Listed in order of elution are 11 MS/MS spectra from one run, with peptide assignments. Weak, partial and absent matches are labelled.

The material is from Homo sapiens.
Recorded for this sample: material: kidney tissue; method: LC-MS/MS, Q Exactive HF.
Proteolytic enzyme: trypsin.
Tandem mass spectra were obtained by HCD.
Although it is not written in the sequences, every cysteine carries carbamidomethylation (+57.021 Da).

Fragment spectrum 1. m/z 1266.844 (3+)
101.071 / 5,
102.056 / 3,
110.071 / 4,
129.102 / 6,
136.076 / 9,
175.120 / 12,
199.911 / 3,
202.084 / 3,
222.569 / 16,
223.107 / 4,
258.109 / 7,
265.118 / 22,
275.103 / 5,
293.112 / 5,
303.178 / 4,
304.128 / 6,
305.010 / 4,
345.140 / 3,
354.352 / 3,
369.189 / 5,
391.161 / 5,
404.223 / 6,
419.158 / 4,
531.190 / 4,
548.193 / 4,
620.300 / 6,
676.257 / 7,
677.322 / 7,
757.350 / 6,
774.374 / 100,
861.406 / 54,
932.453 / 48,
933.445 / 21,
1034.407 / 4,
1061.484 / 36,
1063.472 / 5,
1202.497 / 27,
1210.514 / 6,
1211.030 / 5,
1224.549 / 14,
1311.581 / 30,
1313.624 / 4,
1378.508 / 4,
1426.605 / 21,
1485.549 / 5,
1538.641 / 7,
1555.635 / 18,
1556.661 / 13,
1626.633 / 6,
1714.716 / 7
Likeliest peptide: EYGSQEGKHDYDDSSEEQSAEDSYEASPGSETQR selected as M+1 - good
Source protein: RNA-binding protein 10 (RBM10, P98175)
Observed mass: 3797.510 Da (M+1 peak)
Fragment assignments:
* 101.071 = imm Q
* 102.056 = a1
* 110.071 = imm H
* 136.076 = imm Y
* 175.120 = y1
* 258.109 = internal-QE
* 265.118 = a2
* 275.103 = b2-H2O
* 293.112 = b2
* 303.178 = y2
* 345.140 = internal-SQE
* 404.223 = y3
* 419.158 = b4-H2O
* 620.300 = y5
* 676.257 = b6-H2O
* 677.322 = y6
* 757.350 = y7-NH3
* 774.374 = y7
* 861.406 = y8
* 1061.484 = y10
* 1224.549 = y11
* 1311.581 = y12
* 1426.605 = y13

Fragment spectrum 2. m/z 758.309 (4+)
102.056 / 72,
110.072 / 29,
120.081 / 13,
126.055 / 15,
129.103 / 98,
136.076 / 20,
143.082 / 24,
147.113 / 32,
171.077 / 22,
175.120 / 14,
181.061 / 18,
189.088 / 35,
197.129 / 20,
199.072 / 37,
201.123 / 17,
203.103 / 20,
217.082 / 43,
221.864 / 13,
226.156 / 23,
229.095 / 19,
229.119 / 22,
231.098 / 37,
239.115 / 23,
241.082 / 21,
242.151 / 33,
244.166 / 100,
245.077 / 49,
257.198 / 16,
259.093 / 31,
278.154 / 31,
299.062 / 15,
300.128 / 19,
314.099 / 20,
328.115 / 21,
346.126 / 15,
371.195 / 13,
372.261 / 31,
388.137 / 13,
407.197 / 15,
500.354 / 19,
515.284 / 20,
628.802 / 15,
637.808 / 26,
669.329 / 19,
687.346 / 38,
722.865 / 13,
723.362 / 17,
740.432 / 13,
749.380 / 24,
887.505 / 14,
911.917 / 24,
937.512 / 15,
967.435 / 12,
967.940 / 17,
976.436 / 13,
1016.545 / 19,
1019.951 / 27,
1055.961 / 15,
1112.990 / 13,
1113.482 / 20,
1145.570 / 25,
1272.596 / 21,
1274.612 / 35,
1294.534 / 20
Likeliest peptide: ESDEDTEDASETDLAKHDEEDYVEMK - good
Source protein: Sin3 histone deacetylase corepressor complex component SDS3 (SUDS3, Q9H7L9)
Observed mass: 3029.207 Da
Fragment assignments:
* 102.056 = a1
* 110.072 = imm H
* 129.103 = y1-H2O
* 136.076 = imm Y
* 147.113 = y1
* 189.088 = a2
* 199.072 = b2-H2O
* 217.082 = b2
* 278.154 = y2
* 314.099 = b3-H2O
* 328.115 = internal-EDT-H2O
* 346.126 = internal-EDT
* 407.197 = y3
* 669.329 = y5
* 911.917 = y15 2+
* 967.435 = y16-H2O 2+
* 967.940 = y16-H2O 2+ iso1
* 976.436 = y16 2+
* 1019.951 = y17 2+
* 1112.990 = y19 2+
* 1113.482 = y19 2+ iso1
* 1294.534 = y10

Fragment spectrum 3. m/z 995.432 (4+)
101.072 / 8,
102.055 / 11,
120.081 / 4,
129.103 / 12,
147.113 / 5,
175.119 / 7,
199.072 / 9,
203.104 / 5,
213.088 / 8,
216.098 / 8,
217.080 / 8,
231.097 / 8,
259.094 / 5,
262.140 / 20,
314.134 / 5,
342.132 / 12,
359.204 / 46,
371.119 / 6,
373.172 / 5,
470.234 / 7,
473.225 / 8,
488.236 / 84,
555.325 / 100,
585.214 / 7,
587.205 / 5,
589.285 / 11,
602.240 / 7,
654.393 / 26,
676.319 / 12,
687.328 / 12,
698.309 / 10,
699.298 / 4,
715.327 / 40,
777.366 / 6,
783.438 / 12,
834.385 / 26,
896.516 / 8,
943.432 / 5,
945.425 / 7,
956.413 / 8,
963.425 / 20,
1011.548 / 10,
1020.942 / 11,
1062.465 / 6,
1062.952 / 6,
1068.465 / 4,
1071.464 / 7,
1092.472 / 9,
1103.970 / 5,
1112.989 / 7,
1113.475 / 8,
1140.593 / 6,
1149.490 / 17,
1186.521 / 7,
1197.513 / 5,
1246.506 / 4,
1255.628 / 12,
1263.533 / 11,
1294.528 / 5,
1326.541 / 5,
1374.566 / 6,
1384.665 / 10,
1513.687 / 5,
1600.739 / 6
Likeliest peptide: KDDENIPMETEETHLEETTESQQNGEEGTSTPEDK selected as M+1 - good
Source protein: SWI/SNF-related matrix-associated actin-dependent regulator of chromatin subfamily E member 1 (SMARCE1, Q969G3)
Observed mass: 3977.699 Da (M+1 peak)
Fragment assignments:
* 101.072 = imm Q
* 102.055 = imm E
* 129.103 = y1-H2O
* 147.113 = y1
* 203.104 = internal-TT
* 213.088 = internal-ET-H2O
* 216.098 = internal-SQ
* 231.097 = internal-ET
* 259.094 = internal-EE
* 262.140 = y2
* 342.132 = b3-NH3
* 373.172 = y3-H2O
* 473.225 = internal-LEET
* 488.236 = y4
* 585.214 = b5-NH3
* 589.285 = y5
* 602.240 = b5
* 676.319 = y6
* 687.328 = a6
* 698.309 = b6-NH3
* 715.327 = b6
* 777.366 = y7
* 834.385 = y8
* 943.432 = b8
* 945.425 = y9-H2O
* 956.413 = b16 2+
* 963.425 = y9
* 1020.942 = b17 2+
* 1062.465 = b18-H2O 2+
* 1062.952 = b18-NH3 2+
* 1071.464 = b18 2+
* 1092.472 = y10
* 1112.989 = b19-H2O 2+
* 1113.475 = b19-NH3 2+
* 1149.490 = y11
* 1186.521 = b20 2+
* 1246.506 = y12-NH3
* 1263.533 = y12
* 1374.566 = y13-NH3

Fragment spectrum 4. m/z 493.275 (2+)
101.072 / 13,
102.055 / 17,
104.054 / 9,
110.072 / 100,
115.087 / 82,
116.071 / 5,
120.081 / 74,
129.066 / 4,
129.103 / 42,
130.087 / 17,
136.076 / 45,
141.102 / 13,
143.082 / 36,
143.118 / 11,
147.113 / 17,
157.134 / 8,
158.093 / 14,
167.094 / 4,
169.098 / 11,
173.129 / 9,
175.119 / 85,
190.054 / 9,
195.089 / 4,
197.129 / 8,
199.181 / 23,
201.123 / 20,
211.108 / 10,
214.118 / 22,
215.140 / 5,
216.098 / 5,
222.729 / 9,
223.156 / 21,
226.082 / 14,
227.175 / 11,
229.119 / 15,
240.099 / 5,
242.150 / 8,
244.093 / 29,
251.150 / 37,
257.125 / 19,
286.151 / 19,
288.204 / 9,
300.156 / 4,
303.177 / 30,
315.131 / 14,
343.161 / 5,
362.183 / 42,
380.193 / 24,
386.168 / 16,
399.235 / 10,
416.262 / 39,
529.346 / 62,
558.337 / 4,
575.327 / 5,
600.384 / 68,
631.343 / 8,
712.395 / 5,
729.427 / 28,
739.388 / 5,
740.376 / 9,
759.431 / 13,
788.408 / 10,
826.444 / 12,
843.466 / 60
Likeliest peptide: (carb)-VNEALLQR - firm
Source protein: Aromatic-L-amino-acid decarboxylase (DDC, P20711)
Observed mass: 984.535 Da
Fragment assignments:
* 101.072 = imm Q
* 102.055 = imm E
* 115.087 = a1
* 143.082 = b1
* 158.093 = y1-NH3
* 175.119 = y1
* 199.181 = internal-LL-CO
* 216.098 = internal-NE-CO
* 226.082 = internal-NE-H2O
* 227.175 = internal-LL
* 240.099 = b2-NH3
* 242.150 = internal-LQ
* 244.093 = internal-NE
* 257.125 = b2
* 286.151 = y2-NH3
* 303.177 = y2
* 315.131 = internal-NEA
* 386.168 = b3
* 399.235 = y3-NH3
* 416.262 = y3
* 529.346 = y4
* 600.384 = y5
* 712.395 = y6-NH3
* 729.427 = y6
* 826.444 = y7-NH3
* 843.466 = y7

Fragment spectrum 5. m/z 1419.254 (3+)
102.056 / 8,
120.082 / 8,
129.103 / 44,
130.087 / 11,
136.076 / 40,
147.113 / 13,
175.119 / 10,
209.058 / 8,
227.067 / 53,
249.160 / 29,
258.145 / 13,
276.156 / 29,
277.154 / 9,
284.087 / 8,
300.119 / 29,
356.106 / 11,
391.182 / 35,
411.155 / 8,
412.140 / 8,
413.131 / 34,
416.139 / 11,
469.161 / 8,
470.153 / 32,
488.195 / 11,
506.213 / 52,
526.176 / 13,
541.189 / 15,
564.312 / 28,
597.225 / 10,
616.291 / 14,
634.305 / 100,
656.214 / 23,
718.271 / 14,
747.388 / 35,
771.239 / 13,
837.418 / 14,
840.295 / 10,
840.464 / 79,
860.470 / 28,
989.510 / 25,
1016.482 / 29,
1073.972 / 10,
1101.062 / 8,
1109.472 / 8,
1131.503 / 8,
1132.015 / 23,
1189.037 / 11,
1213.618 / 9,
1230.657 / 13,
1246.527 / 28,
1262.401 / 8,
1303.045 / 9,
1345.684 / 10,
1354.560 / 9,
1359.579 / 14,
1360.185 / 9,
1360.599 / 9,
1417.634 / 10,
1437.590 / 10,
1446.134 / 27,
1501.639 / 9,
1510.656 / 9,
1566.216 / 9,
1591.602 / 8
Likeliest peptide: (ac)-M(ox)ESEGGADDSAEEGDLLDDDDNEDRGDDQLELIKDDEK - good
Source protein: Heterogeneous nuclear ribonucleoproteins C1/C2 (HNRNPC, P07910)
Observed mass: 4254.740 Da
Fragment assignments:
* 102.056 = imm E
* 129.103 = y1-H2O
* 130.087 = y1-NH3
* 147.113 = y1
* 258.145 = y2-H2O
* 276.156 = y2
* 391.182 = y3
* 416.139 = internal-GDDQ
* 488.195 = y4-H2O
* 506.213 = y4
* 616.291 = y5-H2O
* 634.305 = y5
* 747.388 = y6
* 837.418 = y14 2+
* 860.470 = y7
* 989.510 = y8
* 1016.482 = y17 2+
* 1131.503 = y19 2+
* 1213.618 = y10-NH3
* 1230.657 = y10
* 1246.527 = y21 2+
* 1345.684 = y11
* 1501.639 = y26-NH3 2+

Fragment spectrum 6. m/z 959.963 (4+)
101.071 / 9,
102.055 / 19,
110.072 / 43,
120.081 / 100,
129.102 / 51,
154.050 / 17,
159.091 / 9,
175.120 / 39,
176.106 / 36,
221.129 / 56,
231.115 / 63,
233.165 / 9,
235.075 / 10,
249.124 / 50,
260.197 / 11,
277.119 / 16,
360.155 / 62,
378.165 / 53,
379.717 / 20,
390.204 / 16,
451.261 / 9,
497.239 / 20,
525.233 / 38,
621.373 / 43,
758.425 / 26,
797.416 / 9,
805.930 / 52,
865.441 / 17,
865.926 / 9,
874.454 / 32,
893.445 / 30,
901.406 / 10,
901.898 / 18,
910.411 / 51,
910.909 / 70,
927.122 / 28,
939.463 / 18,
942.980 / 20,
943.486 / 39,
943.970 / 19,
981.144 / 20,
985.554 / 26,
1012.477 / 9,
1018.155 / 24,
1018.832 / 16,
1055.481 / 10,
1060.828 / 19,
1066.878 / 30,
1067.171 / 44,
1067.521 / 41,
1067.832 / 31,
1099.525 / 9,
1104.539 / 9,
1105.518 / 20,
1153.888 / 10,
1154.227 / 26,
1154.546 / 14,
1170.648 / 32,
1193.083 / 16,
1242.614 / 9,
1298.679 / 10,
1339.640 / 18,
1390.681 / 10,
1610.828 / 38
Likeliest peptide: FTEFIEQYTGHVQQQDHHPSQQGQGGLHGIYLR selected as M+1 - speculative; alternatively FTEFIEQYTGHVQ(deam)QQDHHPSQQGQGGLHGIYLR - speculative; alternatively FTEFIEQYTGHVQQQ(deam)DHHPSQQGQGGLHGIYLR - speculative; alternatively FTEFIEQYTGHVQQ(deam)QDHHPSQQGQGGLHGIYLR - speculative
Source protein: Gamma-tubulin complex component 4 (TUBGCP4, Q9UGJ1)
Observed mass: 3835.823 Da (M+1 peak)
Fragment assignments under the best match:
* 101.071 = imm Q
* 102.055 = imm E
* 110.072 = imm H
* 120.081 = imm F
* 175.120 = y1
* 221.129 = a2
* 231.115 = b2-H2O
* 249.124 = b2
* 277.119 = internal-EF
* 360.155 = b3-H2O
* 378.165 = b3
* 379.717 = y6 2+
* 390.204 = internal-EFI
* 451.261 = y3
* 497.239 = a4
* 525.233 = b4
* 621.373 = y5
* 758.425 = y6
* 797.416 = y15-NH3 2+
* 805.930 = y15 2+
* 865.441 = y16-H2O 2+
* 865.926 = y16-NH3 2+
* 874.454 = y16 2+
* 910.411 = b15-NH3 2+
* 910.909 = b15-NH3 2+ iso1
* 942.980 = y17 2+
* 943.486 = y17 2+ iso1
* 981.144 = y26 3+
* 985.554 = y9
* 1104.539 = y29 3+
* 1170.648 = y11
* 1298.679 = y12
* 1610.828 = y15

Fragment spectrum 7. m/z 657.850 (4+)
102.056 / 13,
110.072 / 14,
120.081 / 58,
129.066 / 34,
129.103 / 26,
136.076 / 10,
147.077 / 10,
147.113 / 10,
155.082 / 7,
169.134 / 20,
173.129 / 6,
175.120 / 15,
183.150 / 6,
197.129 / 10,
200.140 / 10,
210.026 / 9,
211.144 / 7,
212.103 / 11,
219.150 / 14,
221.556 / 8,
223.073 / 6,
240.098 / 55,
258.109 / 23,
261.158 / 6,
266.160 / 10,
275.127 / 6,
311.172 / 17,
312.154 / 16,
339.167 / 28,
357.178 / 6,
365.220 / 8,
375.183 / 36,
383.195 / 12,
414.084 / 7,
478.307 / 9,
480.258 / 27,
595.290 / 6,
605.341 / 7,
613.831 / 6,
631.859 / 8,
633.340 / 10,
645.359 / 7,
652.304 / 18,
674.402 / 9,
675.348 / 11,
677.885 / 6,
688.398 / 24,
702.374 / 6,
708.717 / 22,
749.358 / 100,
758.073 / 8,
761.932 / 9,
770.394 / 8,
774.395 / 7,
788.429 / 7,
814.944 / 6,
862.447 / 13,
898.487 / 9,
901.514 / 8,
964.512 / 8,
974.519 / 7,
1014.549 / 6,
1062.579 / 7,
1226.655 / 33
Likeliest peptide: EQVFPVDALHHKPGPLLPGDSAFR selected as M+1 - good
Source protein: DNA polymerase subunit gamma-2 (POLG2, Q9UHN1)
Observed mass: 2627.371 Da (M+1 peak)
Fragment assignments:
* 102.056 = a1
* 110.072 = imm H
* 120.081 = imm F
* 155.082 = internal-PG
* 169.134 = internal-PV-CO
* 175.120 = y1
* 183.150 = internal-PL-CO
* 197.129 = internal-PV
* 211.144 = internal-PL
* 240.098 = b2-H2O
* 258.109 = b2
* 266.160 = internal-HK
* 275.127 = internal-HH
* 312.154 = internal-PVD
* 339.167 = b3-H2O
* 357.178 = b3
* 365.220 = internal-PGPL
* 375.183 = y7 2+
* 383.195 = internal-PVDA
* 478.307 = internal-PGPLL
* 480.258 = y4
* 595.290 = y5
* 613.831 = y12 2+
* 633.340 = internal-PVDALH
* 652.304 = y6
* 677.885 = y13 2+
* 708.717 = y20 3+
* 749.358 = y7
* 814.944 = y15 2+
* 862.447 = y8
* 898.487 = y17-NH3 2+
* 964.512 = y18 2+
* 1062.579 = y20 2+
* 1226.655 = y12

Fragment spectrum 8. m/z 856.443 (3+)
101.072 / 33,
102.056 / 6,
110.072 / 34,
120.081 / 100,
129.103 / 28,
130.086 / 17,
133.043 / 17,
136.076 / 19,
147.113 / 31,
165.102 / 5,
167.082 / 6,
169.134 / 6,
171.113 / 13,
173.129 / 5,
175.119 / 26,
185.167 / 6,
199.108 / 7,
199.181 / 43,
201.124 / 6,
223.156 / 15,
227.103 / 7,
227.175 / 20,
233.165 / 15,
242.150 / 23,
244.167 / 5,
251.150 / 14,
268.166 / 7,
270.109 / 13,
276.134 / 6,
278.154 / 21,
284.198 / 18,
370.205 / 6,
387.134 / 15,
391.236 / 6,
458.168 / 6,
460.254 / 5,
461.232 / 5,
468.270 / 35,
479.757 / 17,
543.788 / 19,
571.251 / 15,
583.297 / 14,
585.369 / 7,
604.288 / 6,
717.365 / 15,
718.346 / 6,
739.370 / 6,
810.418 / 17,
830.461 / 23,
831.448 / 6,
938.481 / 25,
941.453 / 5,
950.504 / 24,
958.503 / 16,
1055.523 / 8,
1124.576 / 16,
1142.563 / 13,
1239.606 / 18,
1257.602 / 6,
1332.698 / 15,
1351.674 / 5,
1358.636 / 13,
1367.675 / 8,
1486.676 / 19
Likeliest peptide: HLHESLLQQLQDSVQNLDGHVR selected as M+1 - good
Source protein: Nesprin-2 (SYNE2, Q8WXH0)
Observed mass: 2566.307 Da (M+1 peak)
Fragment assignments:
* 101.072 = imm Q
* 102.056 = imm E
* 110.072 = imm H
* 175.119 = y1
* 223.156 = a2
* 251.150 = b2
* 370.205 = b3-H2O
* 461.232 = y8-NH3 2+
* 468.270 = y4
* 479.757 = b8 2+
* 543.788 = b9 2+
* 583.297 = y5
* 604.288 = b5
* 717.365 = b6
* 810.418 = y7
* 830.461 = b7
* 938.481 = y8
* 958.503 = b8
* 1124.576 = y10
* 1239.606 = y11
* 1367.675 = y12

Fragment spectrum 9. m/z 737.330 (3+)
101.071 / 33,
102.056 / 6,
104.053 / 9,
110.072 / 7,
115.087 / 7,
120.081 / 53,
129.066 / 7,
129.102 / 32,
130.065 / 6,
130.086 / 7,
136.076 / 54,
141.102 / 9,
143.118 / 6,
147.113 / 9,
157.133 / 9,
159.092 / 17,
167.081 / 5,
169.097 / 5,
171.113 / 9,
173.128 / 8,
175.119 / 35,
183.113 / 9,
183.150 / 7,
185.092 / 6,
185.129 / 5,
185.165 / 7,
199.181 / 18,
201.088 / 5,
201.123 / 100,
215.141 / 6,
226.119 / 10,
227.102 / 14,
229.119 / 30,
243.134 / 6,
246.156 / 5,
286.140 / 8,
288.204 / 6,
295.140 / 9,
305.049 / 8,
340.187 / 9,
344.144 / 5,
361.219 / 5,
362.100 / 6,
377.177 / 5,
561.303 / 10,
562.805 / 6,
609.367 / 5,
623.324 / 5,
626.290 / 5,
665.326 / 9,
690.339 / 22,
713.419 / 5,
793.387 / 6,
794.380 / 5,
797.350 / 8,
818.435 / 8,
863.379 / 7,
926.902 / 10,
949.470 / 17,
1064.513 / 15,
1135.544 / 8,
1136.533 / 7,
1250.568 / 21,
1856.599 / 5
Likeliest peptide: DLQGAMDDLDADMKEAESVR selected as M+1 - good
Source protein: Utrophin (UTRN, P46939)
Observed mass: 2208.968 Da (M+1 peak)
Fragment assignments:
* 101.071 = imm Q
* 102.056 = imm E
* 104.053 = imm M
* 175.119 = y1
* 201.123 = a2
* 229.119 = b2
* 344.144 = internal-DDL
* 361.219 = y3
* 362.100 = internal-MDD
* 561.303 = y5
* 690.339 = y6
* 797.350 = y14 2+
* 818.435 = y7
* 926.902 = y17 2+
* 949.470 = y8
* 1064.513 = y9
* 1135.544 = y10
* 1250.568 = y11

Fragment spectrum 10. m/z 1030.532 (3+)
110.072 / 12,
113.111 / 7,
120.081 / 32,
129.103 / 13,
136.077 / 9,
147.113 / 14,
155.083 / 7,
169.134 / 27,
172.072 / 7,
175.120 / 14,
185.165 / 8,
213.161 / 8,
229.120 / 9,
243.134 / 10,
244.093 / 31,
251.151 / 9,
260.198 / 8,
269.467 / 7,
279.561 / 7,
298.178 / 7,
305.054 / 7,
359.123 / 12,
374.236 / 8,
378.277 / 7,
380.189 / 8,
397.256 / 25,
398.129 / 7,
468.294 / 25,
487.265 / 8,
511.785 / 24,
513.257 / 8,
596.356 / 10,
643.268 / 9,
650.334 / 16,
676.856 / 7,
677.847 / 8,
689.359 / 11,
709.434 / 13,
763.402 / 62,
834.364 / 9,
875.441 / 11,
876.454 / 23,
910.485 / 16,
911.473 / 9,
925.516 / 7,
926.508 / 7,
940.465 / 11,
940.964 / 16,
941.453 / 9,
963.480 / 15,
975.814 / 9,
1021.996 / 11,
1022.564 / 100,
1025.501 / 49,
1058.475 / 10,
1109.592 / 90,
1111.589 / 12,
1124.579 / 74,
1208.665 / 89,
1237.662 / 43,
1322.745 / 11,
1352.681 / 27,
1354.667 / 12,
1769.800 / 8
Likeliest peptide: (ac)-KGNFYIFDVLDQDGNIVSPSEIQAHLK - good
Source protein: Carnitine O-palmitoyltransferase 2, mitochondrial (CPT2, P23786)
Observed mass: 3088.574 Da
Fragment assignments:
* 110.072 = imm H
* 120.081 = imm F
* 129.103 = y1-H2O
* 136.077 = imm Y
* 147.113 = y1
* 172.072 = internal-GN
* 185.165 = internal-VL-CO
* 213.161 = internal-VL
* 229.120 = internal-LD
* 243.134 = internal-EI
* 244.093 = internal-DQ
* 251.151 = internal-HL
* 260.198 = y2
* 359.123 = internal-DQD
* 397.256 = y3
* 468.294 = y4
* 511.785 = y9 2+
* 596.356 = y5
* 677.847 = b11 2+
* 709.434 = y6
* 925.516 = y8
* 941.453 = b16 2+
* 1022.564 = y9
* 1025.501 = b18-H2O 2+
* 1109.592 = y10
* 1208.665 = y11
* 1354.667 = b11

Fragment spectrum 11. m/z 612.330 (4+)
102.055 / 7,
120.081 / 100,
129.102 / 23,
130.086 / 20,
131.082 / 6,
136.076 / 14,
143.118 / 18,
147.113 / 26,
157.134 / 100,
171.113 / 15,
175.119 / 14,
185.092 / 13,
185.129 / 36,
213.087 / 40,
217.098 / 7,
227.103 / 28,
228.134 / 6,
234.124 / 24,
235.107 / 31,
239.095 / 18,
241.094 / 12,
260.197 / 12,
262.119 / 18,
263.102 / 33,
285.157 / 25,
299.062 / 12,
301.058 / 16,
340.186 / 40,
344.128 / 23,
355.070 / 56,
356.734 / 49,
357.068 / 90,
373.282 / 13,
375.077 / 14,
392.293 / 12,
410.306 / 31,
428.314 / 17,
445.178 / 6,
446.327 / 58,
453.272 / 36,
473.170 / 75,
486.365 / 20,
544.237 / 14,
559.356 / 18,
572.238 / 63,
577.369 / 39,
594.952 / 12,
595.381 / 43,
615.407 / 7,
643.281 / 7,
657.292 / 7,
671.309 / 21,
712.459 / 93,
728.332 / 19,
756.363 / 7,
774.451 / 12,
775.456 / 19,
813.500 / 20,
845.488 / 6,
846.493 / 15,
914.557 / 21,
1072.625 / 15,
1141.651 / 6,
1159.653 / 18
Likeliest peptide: ALPDMEVVGLNFSSATTPELLLK selected as M+1 - good
Source protein: Cytoplasmic dynein 1 heavy chain 1 (DYNC1H1, Q14204)
Observed mass: 2445.291 Da (M+1 peak)
Fragment assignments:
* 102.055 = imm E
* 120.081 = imm F
* 129.102 = y1-H2O
* 130.086 = y1-NH3
* 147.113 = y1
* 157.134 = a2
* 185.129 = b2
* 260.197 = y2
* 285.157 = internal-GLN
* 340.186 = internal-PEL
* 344.128 = internal-PDM
* 356.734 = y6 2+
* 373.282 = y3
* 453.272 = internal-PELL
* 473.170 = internal-PDME
* 486.365 = y4
* 572.238 = internal-PDMEV
* 615.407 = y5
* 657.292 = b6
* 671.309 = internal-PDMEVV
* 712.459 = y6
* 756.363 = b7
* 813.500 = y7
* 914.557 = y8
* 1072.625 = y10
* 1141.651 = y11-H2O
* 1159.653 = y11